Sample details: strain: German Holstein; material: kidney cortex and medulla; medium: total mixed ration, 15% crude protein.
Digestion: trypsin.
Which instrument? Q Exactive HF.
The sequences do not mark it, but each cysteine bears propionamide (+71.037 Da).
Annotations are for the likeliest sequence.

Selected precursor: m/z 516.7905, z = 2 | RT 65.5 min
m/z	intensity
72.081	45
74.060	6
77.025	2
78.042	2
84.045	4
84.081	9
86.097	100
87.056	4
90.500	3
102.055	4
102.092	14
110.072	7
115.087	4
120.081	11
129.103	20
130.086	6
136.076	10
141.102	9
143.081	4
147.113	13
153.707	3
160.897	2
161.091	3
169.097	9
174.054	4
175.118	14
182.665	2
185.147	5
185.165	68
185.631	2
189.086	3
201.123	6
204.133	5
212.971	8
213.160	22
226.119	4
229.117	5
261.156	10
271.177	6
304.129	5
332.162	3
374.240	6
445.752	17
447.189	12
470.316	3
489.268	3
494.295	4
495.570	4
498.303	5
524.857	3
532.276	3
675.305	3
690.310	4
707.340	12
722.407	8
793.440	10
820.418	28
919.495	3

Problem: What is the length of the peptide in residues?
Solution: A total of 8 residues.

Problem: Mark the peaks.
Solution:
147.113  y1
261.156  y2
374.240  y3
489.268  y4
707.340  y5
820.418  y6
919.495  y7
213.160  b2
129.103  y1-H2O
130.086  y1-NH3
690.310  y5-NH3
185.165  a2
201.123  internal-DI-CO
229.117  internal-DI
332.162  internal-LW(diox)
447.189  internal-LW(diox)D
72.081  immonium V
84.081  immonium K-NH3
86.097  immonium L/I
87.056  immonium N

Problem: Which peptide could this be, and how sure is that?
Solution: LVLW(diox)DINK
Probability: 90%
Alternatives: n/a

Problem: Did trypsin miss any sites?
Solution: No missed sites.

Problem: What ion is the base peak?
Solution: m/z 86.097 is identified as immonium L/I, representing the immonium ion of leucine or isoleucine.